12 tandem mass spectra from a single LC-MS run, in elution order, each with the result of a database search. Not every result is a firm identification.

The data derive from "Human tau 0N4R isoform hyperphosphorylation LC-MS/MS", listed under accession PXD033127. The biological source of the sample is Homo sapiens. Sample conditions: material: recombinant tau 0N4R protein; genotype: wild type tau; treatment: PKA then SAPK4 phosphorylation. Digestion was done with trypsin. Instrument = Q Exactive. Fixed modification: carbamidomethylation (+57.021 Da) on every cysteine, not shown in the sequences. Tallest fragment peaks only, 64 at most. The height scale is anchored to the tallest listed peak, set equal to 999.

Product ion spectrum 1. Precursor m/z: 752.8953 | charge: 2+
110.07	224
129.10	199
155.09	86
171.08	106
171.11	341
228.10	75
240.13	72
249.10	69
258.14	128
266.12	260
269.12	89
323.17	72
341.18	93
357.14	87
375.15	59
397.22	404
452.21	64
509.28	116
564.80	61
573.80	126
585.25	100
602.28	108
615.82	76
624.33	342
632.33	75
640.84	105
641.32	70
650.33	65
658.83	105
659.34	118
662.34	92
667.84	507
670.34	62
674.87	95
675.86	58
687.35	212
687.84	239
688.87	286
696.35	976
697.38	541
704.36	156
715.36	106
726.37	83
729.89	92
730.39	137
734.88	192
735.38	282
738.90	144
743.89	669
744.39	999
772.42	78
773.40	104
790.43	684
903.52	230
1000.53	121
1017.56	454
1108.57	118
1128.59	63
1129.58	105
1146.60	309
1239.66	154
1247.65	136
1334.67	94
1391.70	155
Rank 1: unassigned

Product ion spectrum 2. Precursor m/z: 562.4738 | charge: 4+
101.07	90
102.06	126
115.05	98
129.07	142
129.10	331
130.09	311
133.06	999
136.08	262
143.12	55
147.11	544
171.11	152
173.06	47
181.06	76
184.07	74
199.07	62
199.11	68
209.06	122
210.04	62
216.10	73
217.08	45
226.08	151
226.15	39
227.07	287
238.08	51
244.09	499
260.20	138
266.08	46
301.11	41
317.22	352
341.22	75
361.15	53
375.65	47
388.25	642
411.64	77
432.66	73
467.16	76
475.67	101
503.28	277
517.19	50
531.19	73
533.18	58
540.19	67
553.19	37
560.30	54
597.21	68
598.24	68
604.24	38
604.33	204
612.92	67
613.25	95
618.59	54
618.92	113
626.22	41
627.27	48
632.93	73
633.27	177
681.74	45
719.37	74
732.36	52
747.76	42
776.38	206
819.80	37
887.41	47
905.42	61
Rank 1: DQGGYT[Phospho]MHQDQEGDTDAGLK isolated at M+1 [fairly confident, 90%] or DQGGY[Phospho]TMHQDQEGDTDAGLK isolated at M+1 [doubtful, 5%]
Monoisotopic mass: 2244.8631 Da
Annotated peaks for the leading candidate:
101.07	90	immonium Q
102.06	126	immonium E
115.05	98	GG internal
129.07	142	AG internal
129.10	331	y1-H2O+
130.09	311	y1-NH3+
133.06	999	unassigned
136.08	262	immonium Y
143.12	55	GL-CO internal
147.11	544	y1+
171.11	152	GL internal
173.06	47	GD internal
181.06	76	unassigned
184.07	74	unassigned
199.07	62	DT-H2O internal
199.11	68	unassigned
209.06	122	unassigned
210.04	62	unassigned
216.10	73	a2+
217.08	45	DT internal
226.08	151	b2-H2O+
226.15	39	unassigned
227.07	287	b2-NH3+
238.08	51	unassigned
244.09	499	b2+
260.20	138	y2+
266.08	46	unassigned
301.11	41	b3+
317.22	352	y3+
341.22	75	unassigned
361.15	53	unassigned
375.65	47	unassigned
388.25	642	y4+
411.64	77	unassigned
432.66	73	unassigned
467.16	76	unassigned
475.67	101	unassigned
503.28	277	y5+
517.19	50	unassigned
531.19	73	unassigned
533.18	58	unassigned
540.19	67	unassigned
553.19	37	unassigned
560.30	54	unassigned
597.21	68	unassigned
598.24	68	unassigned
604.24	38	b6-H3PO4+
604.33	204	y6+
612.92	67	unassigned
613.25	95	unassigned
618.59	54	unassigned
618.92	113	unassigned
626.22	41	unassigned
627.27	48	unassigned
632.93	73	unassigned
633.27	177	unassigned
681.74	45	unassigned
719.37	74	unassigned
732.36	52	unassigned
747.76	42	unassigned
776.38	206	y8+
819.80	37	unassigned
887.41	47	y9-H2O+
905.42	61	y9+

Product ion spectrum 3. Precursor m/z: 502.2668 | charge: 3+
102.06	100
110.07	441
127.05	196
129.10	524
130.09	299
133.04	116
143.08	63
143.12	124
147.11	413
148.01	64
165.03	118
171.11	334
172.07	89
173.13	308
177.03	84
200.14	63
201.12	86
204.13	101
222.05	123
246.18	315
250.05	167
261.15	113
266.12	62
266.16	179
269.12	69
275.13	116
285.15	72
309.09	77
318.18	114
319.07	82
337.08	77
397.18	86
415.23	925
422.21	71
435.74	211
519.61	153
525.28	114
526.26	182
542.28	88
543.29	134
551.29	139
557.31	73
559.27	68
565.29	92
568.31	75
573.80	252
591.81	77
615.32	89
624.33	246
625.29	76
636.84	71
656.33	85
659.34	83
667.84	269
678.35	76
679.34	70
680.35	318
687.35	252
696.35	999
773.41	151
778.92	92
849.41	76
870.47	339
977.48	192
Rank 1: IGSTE[Dehydrated]NLKHQPGGGK [leaning, 80%]
Annotated peaks:
102.06	100	unassigned
110.07	441	immonium H
127.05	196	unassigned
129.10	524	y1-H2O+
130.09	299	y1-NH3+
133.04	116	unassigned
143.08	63	unassigned
143.12	124	a2+
147.11	413	y1+
148.01	64	unassigned
165.03	118	unassigned
171.11	334	b2+
172.07	89	GGG internal
173.13	308	unassigned
177.03	84	unassigned
200.14	63	unassigned
201.12	86	unassigned
204.13	101	y2+
222.05	123	unassigned
246.18	315	unassigned
250.05	167	unassigned
261.15	113	y3+
266.12	62	HQ internal
266.16	179	KH internal
269.12	69	PGGG internal
275.13	116	unassigned
285.15	72	unassigned
309.09	77	unassigned
318.18	114	y4+
319.07	82	unassigned
337.08	77	unassigned
397.18	86	unassigned
415.23	925	y5+
422.21	71	unassigned
435.74	211	unassigned
519.61	153	unassigned
525.28	114	unassigned
526.26	182	y6-NH3+
542.28	88	unassigned
543.29	134	y6+
551.29	139	unassigned
557.31	73	unassigned
559.27	68	unassigned
565.29	92	y11-NH3++
568.31	75	unassigned
573.80	252	y11++
591.81	77	unassigned
615.32	89	y12-H2O++
624.33	246	y12++
625.29	76	unassigned
636.84	71	unassigned
656.33	85	unassigned
659.34	83	y13-NH3++
667.84	269	y13++
678.35	76	unassigned
679.34	70	b7-H2O+
680.35	318	y7+
687.35	252	y14-H2O++
696.35	999	y14++
773.41	151	unassigned
778.92	92	unassigned
849.41	76	unassigned
870.47	339	unassigned
977.48	192	unassigned

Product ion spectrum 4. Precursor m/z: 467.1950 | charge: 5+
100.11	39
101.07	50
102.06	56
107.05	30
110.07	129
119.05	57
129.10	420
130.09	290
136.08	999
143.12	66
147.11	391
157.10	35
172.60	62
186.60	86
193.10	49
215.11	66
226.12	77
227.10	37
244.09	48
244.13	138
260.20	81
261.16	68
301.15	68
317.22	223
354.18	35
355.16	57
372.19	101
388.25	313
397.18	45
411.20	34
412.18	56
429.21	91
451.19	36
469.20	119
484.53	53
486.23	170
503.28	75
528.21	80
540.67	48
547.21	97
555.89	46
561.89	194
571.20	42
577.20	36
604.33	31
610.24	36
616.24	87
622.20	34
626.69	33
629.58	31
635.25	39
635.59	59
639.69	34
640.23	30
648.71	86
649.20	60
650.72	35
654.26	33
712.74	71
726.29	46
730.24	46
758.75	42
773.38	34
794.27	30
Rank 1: KDQGGYTMHQDQEGDTDAGLK, carrying a calcium ion in place of two protons (+37.947 Da) at an undetermined site [fairly confident, 90%]
Annotated peaks:
100.11	39	unassigned
101.07	50	immonium Q
102.06	56	immonium E
107.05	30	unassigned
110.07	129	immonium H
119.05	57	unassigned
129.10	420	y1-H2O+
130.09	290	y1-NH3+
136.08	999	immonium Y
143.12	66	unassigned
147.11	391	y1+
157.10	35	unassigned
172.60	62	unassigned
186.60	86	b3++
193.10	49	unassigned
215.11	66	b4++
226.12	77	b2-H2O+
227.10	37	b2-NH3+
244.09	48	DQ internal
244.13	138	b2+
260.20	81	y2+
261.16	68	unassigned
301.15	68	unassigned
317.22	223	y3+
354.18	35	b3-H2O+
355.16	57	b3-NH3+
372.19	101	b3+
388.25	313	y4+
397.18	45	unassigned
411.20	34	b4-H2O+
412.18	56	b4-NH3+
429.21	91	b4+
451.19	36	unassigned
469.20	119	b5-NH3+
484.53	53	y13+++
486.23	170	b5+
503.28	75	y5+
528.21	80	y14+++
540.67	48	unassigned
547.21	97	unassigned
555.89	46	unassigned
561.89	194	y15+++
571.20	42	unassigned
577.20	36	unassigned
604.33	31	y6+
610.24	36	unassigned
616.24	87	y16+++
622.20	34	unassigned
626.69	33	unassigned
629.58	31	unassigned
635.25	39	y17+++
635.59	59	y17+++ 13C
639.69	34	unassigned
640.23	30	unassigned
648.71	86	unassigned
649.20	60	unassigned
650.72	35	unassigned
654.26	33	y18+++
712.74	71	unassigned
726.29	46	y13++
730.24	46	unassigned
758.75	42	unassigned
773.38	34	unassigned
794.27	30	unassigned

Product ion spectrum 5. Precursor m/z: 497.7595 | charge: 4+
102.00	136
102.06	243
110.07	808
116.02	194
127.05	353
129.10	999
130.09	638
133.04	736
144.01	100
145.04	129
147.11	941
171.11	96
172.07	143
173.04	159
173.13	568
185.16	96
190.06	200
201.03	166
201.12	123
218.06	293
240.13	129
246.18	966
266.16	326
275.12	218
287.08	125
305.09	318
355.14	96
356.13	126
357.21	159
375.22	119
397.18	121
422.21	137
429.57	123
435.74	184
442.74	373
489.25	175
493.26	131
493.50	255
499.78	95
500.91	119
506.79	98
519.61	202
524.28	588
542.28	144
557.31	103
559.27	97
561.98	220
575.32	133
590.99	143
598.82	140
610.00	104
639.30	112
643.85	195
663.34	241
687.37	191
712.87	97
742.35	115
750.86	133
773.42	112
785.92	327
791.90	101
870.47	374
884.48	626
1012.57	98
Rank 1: CGSLGNIHHK[Methyl]PGGGQVEVK [leaning, 80%]
Annotated peaks:
102.00	136	unassigned
102.06	243	immonium E
110.07	808	immonium H
116.02	194	unassigned
127.05	353	unassigned
129.10	999	y1-H2O+
130.09	638	y1-NH3+
133.04	736	a1+
144.01	100	unassigned
145.04	129	unassigned
147.11	941	y1+
171.11	96	LG internal
172.07	143	GN internal
173.04	159	unassigned
173.13	568	SL-CO internal
185.16	96	unassigned
190.06	200	a2+
201.03	166	unassigned
201.12	123	SL internal
218.06	293	b2+
240.13	129	unassigned
246.18	966	y2+
266.16	326	unassigned
275.12	218	HH internal
287.08	125	b3-H2O+
305.09	318	b3+
355.14	96	unassigned
356.13	126	unassigned
357.21	159	y3-H2O+
375.22	119	y3+
397.18	121	PGGGQ internal
422.21	137	GNIH internal
429.57	123	y12+++
435.74	184	y9++
442.74	373	unassigned
489.25	175	unassigned
493.26	131	precursor-H2O++++
493.50	255	precursor-NH3++++
499.78	95	unassigned
500.91	119	unassigned
506.79	98	y10++
519.61	202	unassigned
524.28	588	y15+++
542.28	144	unassigned
557.31	103	unassigned
559.27	97	unassigned
561.98	220	y16+++
575.32	133	y11++
590.99	143	y17+++
598.82	140	unassigned
610.00	104	y18+++
639.30	112	unassigned
643.85	195	y12++
663.34	241	unassigned
687.37	191	unassigned
712.87	97	unassigned
742.35	115	unassigned
750.86	133	unassigned
773.42	112	y8+
785.92	327	y15++
791.90	101	unassigned
870.47	374	y9+
884.48	626	unassigned
1012.57	98	y10+

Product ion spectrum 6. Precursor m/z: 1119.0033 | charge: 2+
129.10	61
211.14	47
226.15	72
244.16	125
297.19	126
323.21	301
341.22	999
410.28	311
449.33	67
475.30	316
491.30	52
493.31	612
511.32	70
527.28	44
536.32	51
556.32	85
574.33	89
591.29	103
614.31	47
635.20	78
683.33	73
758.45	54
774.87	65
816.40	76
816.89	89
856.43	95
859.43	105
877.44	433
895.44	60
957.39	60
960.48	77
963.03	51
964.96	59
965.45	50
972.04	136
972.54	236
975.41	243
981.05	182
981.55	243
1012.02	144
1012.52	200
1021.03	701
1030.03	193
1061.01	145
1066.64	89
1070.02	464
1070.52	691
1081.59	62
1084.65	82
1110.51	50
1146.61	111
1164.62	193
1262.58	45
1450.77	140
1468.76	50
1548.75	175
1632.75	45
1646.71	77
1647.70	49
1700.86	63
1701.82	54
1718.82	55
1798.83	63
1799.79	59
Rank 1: IPAKT[Phospho]PPAPKT[Phospho]PPS[Phospho]SGEPPK [fairly confident, 95%]
Monoisotopic mass: 2235.9983 Da; Precursor error: -2.8 ppm
Annotated peaks:
129.10	61	y1-H2O+
211.14	47	b2+
226.15	72	y2-H2O+
244.16	125	y2+
297.19	126	PAK internal
323.21	301	y3-H2O+
341.22	999	y3+
410.28	311	b4+
449.33	67	unassigned
475.30	316	unassigned
491.30	52	PPAPK internal
493.31	612	b5-H3PO4+
511.32	70	unassigned
527.28	44	y5+
536.32	51	unassigned
556.32	85	unassigned
574.33	89	unassigned
591.29	103	b5+
614.31	47	y6+
635.20	78	PPS[Phospho]SGE internal
683.33	73	y7-H3PO4+
758.45	54	b8-H3PO4+
774.87	65	y15-H3PO4++
816.40	76	unassigned
816.89	89	unassigned
856.43	95	b8+
859.43	105	unassigned
877.44	433	y9-H3PO4+
895.44	60	unassigned
957.39	60	unassigned
960.48	77	unassigned
963.03	51	unassigned
964.96	59	unassigned
965.45	50	unassigned
972.04	136	unassigned
972.54	236	unassigned
975.41	243	y9+
981.05	182	unassigned
981.55	243	unassigned
1012.02	144	unassigned
1012.52	200	unassigned
1021.03	701	unassigned
1030.03	193	unassigned
1061.01	145	unassigned
1066.64	89	unassigned
1070.02	464	precursor-H3PO4++
1070.52	691	precursor-H3PO4++ 13C
1081.59	62	unassigned
1084.65	82	unassigned
1110.51	50	unassigned
1146.61	111	unassigned
1164.62	193	b11-H3PO4+
1262.58	45	b11+
1450.77	140	unassigned
1468.76	50	unassigned
1548.75	175	y15-H3PO4+
1632.75	45	unassigned
1646.71	77	y15+
1647.70	49	unassigned
1700.86	63	unassigned
1701.82	54	unassigned
1718.82	55	unassigned
1798.83	63	b17-H3PO4+
1799.79	59	unassigned

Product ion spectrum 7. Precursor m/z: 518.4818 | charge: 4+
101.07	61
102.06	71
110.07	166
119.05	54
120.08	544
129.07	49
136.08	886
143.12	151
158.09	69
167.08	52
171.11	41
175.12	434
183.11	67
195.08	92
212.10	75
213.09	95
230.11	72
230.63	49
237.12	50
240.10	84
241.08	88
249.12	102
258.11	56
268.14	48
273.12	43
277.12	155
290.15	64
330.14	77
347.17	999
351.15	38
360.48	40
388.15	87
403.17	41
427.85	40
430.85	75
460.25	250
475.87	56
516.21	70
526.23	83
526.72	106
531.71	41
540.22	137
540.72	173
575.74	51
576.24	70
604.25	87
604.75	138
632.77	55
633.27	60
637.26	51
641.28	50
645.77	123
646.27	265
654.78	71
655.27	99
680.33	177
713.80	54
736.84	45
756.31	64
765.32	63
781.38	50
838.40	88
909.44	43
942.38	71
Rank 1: QEFEVM[Oxidation]EDHAGTYGLGDR isolated at M+1 [fairly confident, 90%]
Monoisotopic mass: 2068.8796 Da
Annotated peaks:
101.07	61	a1+
102.06	71	immonium E
110.07	166	immonium H
119.05	54	unassigned
120.08	544	immonium F
129.07	49	AG internal
136.08	886	immonium Y
143.12	151	GL-CO internal
158.09	69	y1-NH3+
167.08	52	unassigned
171.11	41	GL internal
175.12	434	y1+
183.11	67	unassigned
195.08	92	unassigned
212.10	75	unassigned
213.09	95	unassigned
230.11	72	a2+
230.63	49	y4++
237.12	50	unassigned
240.10	84	b2-H2O+
241.08	88	b2-NH3+
249.12	102	EF-CO internal
258.11	56	b2+
268.14	48	unassigned
273.12	43	y2-NH3+
277.12	155	EF internal
290.15	64	y2+
330.14	77	y3-NH3+
347.17	999	y3+
351.15	38	unassigned
360.48	40	unassigned
388.15	87	b3-NH3+
403.17	41	unassigned
427.85	40	unassigned
430.85	75	unassigned
460.25	250	y4+
475.87	56	unassigned
516.21	70	b4-H2O+
526.23	83	unassigned
526.72	106	unassigned
531.71	41	unassigned
540.22	137	unassigned
540.72	173	unassigned
575.74	51	unassigned
576.24	70	unassigned
604.25	87	unassigned
604.75	138	unassigned
632.77	55	unassigned
633.27	60	unassigned
637.26	51	unassigned
641.28	50	unassigned
645.77	123	unassigned
646.27	265	unassigned
654.78	71	unassigned
655.27	99	unassigned
680.33	177	y6+
713.80	54	unassigned
736.84	45	unassigned
756.31	64	unassigned
765.32	63	unassigned
781.38	50	y7+
838.40	88	y8+
909.44	43	y9+
942.38	71	unassigned

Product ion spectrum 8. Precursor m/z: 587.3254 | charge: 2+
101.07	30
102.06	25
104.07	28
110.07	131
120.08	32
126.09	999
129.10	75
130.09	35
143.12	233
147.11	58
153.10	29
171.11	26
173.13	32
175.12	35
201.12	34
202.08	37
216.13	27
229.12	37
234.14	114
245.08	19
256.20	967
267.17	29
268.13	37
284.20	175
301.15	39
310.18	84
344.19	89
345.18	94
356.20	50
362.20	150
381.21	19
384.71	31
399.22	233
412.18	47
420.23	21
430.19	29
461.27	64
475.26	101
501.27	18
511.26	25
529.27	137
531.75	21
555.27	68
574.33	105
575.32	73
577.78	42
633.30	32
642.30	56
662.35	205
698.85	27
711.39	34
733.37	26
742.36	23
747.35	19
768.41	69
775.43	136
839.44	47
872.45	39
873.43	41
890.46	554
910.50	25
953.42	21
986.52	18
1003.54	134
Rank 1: K[Acetyl]LDLSNVQSK [fairly confident, 85%]
Monoisotopic mass: 1172.6401 Da; Precursor error: -3.3 ppm
Annotated peaks:
101.07	30	immonium Q
102.06	25	unassigned
104.07	28	unassigned
110.07	131	unassigned
120.08	32	unassigned
126.09	999	immonium K(ac)-NH3
129.10	75	y1-H2O+
130.09	35	y1-NH3+
143.12	233	a1+
147.11	58	y1+
153.10	29	unassigned
171.11	26	unassigned
173.13	32	LS-CO internal
175.12	35	unassigned
201.12	34	LS internal
202.08	37	SN internal
216.13	27	y2-H2O+
229.12	37	LD internal
234.14	114	y2+
245.08	19	unassigned
256.20	967	a2+
267.17	29	b2-NH3+
268.13	37	unassigned
284.20	175	b2+
301.15	39	SNV internal
310.18	84	unassigned
344.19	89	y3-H2O+
345.18	94	y3-NH3+
356.20	50	unassigned
362.20	150	y3+
381.21	19	b3-H2O+
384.71	31	unassigned
399.22	233	b3+
412.18	47	unassigned
420.23	21	unassigned
430.19	29	DLSN internal
461.27	64	y4+
475.26	101	unassigned
501.27	18	unassigned
511.26	25	unassigned
529.27	137	unassigned
531.75	21	unassigned
555.27	68	unassigned
574.33	105	unassigned
575.32	73	y5+
577.78	42	unassigned
633.30	32	unassigned
642.30	56	unassigned
662.35	205	y6+
698.85	27	unassigned
711.39	34	unassigned
733.37	26	unassigned
742.36	23	unassigned
747.35	19	unassigned
768.41	69	unassigned
775.43	136	y7+
839.44	47	unassigned
872.45	39	y8-H2O+
873.43	41	y8-NH3+
890.46	554	y8+
910.50	25	unassigned
953.42	21	unassigned
986.52	18	y9-NH3+
1003.54	134	y9+

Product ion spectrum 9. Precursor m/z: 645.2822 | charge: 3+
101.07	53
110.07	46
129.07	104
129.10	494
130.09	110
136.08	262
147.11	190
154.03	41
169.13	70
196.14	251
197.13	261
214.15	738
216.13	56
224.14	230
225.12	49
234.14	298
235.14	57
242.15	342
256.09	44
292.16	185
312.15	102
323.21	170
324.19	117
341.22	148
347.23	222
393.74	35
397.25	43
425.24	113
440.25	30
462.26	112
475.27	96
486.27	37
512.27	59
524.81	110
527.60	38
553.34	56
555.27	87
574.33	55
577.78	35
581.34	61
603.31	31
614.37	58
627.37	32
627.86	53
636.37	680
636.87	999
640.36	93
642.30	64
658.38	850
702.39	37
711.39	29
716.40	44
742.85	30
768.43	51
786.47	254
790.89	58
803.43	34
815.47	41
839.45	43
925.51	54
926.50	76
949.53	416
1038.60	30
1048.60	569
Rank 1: GDT[Phospho]PSLEDEAAGHVTQAR [leaning, 80%]
Annotated peaks:
101.07	53	immonium Q
110.07	46	immonium H
129.07	104	unassigned
129.10	494	unassigned
130.09	110	unassigned
136.08	262	unassigned
147.11	190	unassigned
154.03	41	unassigned
169.13	70	unassigned
196.14	251	unassigned
197.13	261	unassigned
214.15	738	unassigned
216.13	56	unassigned
224.14	230	unassigned
225.12	49	unassigned
234.14	298	unassigned
235.14	57	unassigned
242.15	342	unassigned
256.09	44	b3-H3PO4+
292.16	185	unassigned
312.15	102	unassigned
323.21	170	unassigned
324.19	117	unassigned
341.22	148	unassigned
347.23	222	unassigned
393.74	35	unassigned
397.25	43	unassigned
425.24	113	unassigned
440.25	30	unassigned
462.26	112	unassigned
475.27	96	y4+
486.27	37	unassigned
512.27	59	unassigned
524.81	110	unassigned
527.60	38	y15+++
553.34	56	unassigned
555.27	87	unassigned
574.33	55	y5+
577.78	35	y11++
581.34	61	unassigned
603.31	31	unassigned
614.37	58	unassigned
627.37	32	unassigned
627.86	53	unassigned
636.37	680	unassigned
636.87	999	unassigned
640.36	93	unassigned
642.30	64	y12++
658.38	850	unassigned
702.39	37	unassigned
711.39	29	y6+
716.40	44	unassigned
742.85	30	unassigned
768.43	51	unassigned
786.47	254	unassigned
790.89	58	y15++
803.43	34	unassigned
815.47	41	unassigned
839.45	43	y8+
925.51	54	unassigned
926.50	76	unassigned
949.53	416	unassigned
1038.60	30	unassigned
1048.60	569	unassigned

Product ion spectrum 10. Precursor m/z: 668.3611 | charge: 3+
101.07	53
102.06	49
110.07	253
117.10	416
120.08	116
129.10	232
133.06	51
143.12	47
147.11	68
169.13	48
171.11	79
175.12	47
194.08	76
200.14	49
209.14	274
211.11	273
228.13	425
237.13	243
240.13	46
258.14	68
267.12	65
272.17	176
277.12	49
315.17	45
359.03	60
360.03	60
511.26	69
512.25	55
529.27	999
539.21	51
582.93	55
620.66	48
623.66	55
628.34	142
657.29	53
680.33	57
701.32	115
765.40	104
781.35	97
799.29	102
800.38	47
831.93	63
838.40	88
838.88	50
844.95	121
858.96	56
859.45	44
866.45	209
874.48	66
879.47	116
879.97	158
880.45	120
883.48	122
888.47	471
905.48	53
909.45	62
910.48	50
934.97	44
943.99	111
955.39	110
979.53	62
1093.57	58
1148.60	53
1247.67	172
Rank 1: VQSKIGS[Dehydrated]LDNITHVPGGGNK [doubtful, 20%] or VQSKIGSLD[Dehydrated]NITHVPGGGNK [doubtful, 15%]
Annotated peaks for the leading candidate:
101.07	53	immonium Q
102.06	49	unassigned
110.07	253	immonium H
117.10	416	unassigned
120.08	116	unassigned
129.10	232	y1-H2O+
133.06	51	unassigned
143.12	47	IG-CO internal
147.11	68	y1+
169.13	48	unassigned
171.11	79	IG internal
175.12	47	unassigned
194.08	76	unassigned
200.14	49	a2+
209.14	274	HV-CO internal
211.11	273	b2-NH3+
228.13	425	b2+
237.13	243	HV internal
240.13	46	IGS[Dehydrated] internal
258.14	68	unassigned
267.12	65	unassigned
272.17	176	unassigned
277.12	49	unassigned
315.17	45	b3+
359.03	60	unassigned
360.03	60	unassigned
511.26	69	unassigned
512.25	55	y6-NH3+
529.27	999	y6+
539.21	51	unassigned
582.93	55	unassigned
620.66	48	unassigned
623.66	55	unassigned
628.34	142	y7+
657.29	53	unassigned
680.33	57	unassigned
701.32	115	unassigned
765.40	104	y8+
781.35	97	unassigned
799.29	102	unassigned
800.38	47	unassigned
831.93	63	unassigned
838.40	88	unassigned
838.88	50	unassigned
844.95	121	y17++
858.96	56	unassigned
859.45	44	unassigned
866.45	209	y9+
874.48	66	unassigned
879.47	116	y18-H2O++
879.97	158	y18-NH3++
880.45	120	unassigned
883.48	122	unassigned
888.47	471	y18++
905.48	53	unassigned
909.45	62	unassigned
910.48	50	unassigned
934.97	44	unassigned
943.99	111	y19-NH3++
955.39	110	unassigned
979.53	62	y10+
1093.57	58	y11+
1148.60	53	unassigned
1247.67	172	unassigned

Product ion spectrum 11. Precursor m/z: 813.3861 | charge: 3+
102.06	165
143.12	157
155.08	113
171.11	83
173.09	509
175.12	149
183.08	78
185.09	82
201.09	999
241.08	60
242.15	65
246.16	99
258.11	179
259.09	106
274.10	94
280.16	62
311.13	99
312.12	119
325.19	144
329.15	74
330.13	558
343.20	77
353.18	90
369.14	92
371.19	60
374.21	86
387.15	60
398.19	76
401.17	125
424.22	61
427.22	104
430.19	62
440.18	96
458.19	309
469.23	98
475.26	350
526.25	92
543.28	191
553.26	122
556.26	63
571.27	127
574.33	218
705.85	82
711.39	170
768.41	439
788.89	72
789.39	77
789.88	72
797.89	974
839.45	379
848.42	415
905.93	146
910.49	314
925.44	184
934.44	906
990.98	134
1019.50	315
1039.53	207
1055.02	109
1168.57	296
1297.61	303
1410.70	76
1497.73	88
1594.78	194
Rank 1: not identified

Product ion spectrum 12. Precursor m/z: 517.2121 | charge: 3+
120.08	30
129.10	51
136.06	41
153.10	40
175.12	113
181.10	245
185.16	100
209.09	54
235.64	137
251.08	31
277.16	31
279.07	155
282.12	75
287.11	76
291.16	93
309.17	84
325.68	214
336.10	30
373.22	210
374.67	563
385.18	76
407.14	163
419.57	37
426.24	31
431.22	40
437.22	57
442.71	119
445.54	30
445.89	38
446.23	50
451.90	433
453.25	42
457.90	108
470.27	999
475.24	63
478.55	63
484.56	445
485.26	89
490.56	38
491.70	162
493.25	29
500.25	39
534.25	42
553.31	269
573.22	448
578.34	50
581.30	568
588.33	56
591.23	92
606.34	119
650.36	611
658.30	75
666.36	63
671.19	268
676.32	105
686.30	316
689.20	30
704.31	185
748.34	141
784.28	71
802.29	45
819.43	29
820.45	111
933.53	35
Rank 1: S[Phospho]RT[Phospho]PSLPT[Phospho]PPTR [confident, 98%]
Monoisotopic mass: 1548.6140 Da; Precursor error: +0.3 ppm
Annotated peaks:
120.08	30	unassigned
129.10	51	unassigned
136.06	41	unassigned
153.10	40	unassigned
175.12	113	y1+
181.10	245	unassigned
185.16	100	unassigned
209.09	54	unassigned
235.64	137	y4++
251.08	31	T[Phospho]P-CO internal
277.16	31	y5-H3PO4++
279.07	155	T[Phospho]P internal
282.12	75	unassigned
287.11	76	unassigned
291.16	93	unassigned
309.17	84	unassigned
325.68	214	y6-H3PO4++
336.10	30	b5-H2O++
373.22	210	y3+
374.67	563	y6++
385.18	76	unassigned
407.14	163	b3-H3PO4+
419.57	37	unassigned
426.24	31	unassigned
431.22	40	y7++
437.22	57	unassigned
442.71	119	unassigned
445.54	30	unassigned
445.89	38	unassigned
446.23	50	unassigned
451.90	433	unassigned
453.25	42	y4-NH3+
457.90	108	unassigned
470.27	999	y4+
475.24	63	unassigned
478.55	63	unassigned
484.56	445	unassigned
485.26	89	unassigned
490.56	38	unassigned
491.70	162	unassigned
493.25	29	unassigned
500.25	39	unassigned
534.25	42	unassigned
553.31	269	y5-H3PO4+
573.22	448	unassigned
578.34	50	unassigned
581.30	568	unassigned
588.33	56	unassigned
591.23	92	b5-H3PO4+
606.34	119	unassigned
650.36	611	y6-H3PO4+
658.30	75	unassigned
666.36	63	unassigned
671.19	268	b5-H2O+
676.32	105	unassigned
686.30	316	unassigned
689.20	30	b5+
704.31	185	b6-H3PO4+
748.34	141	y6+
784.28	71	b6-H2O+
802.29	45	b6+
819.43	29	unassigned
820.45	111	unassigned
933.53	35	unassigned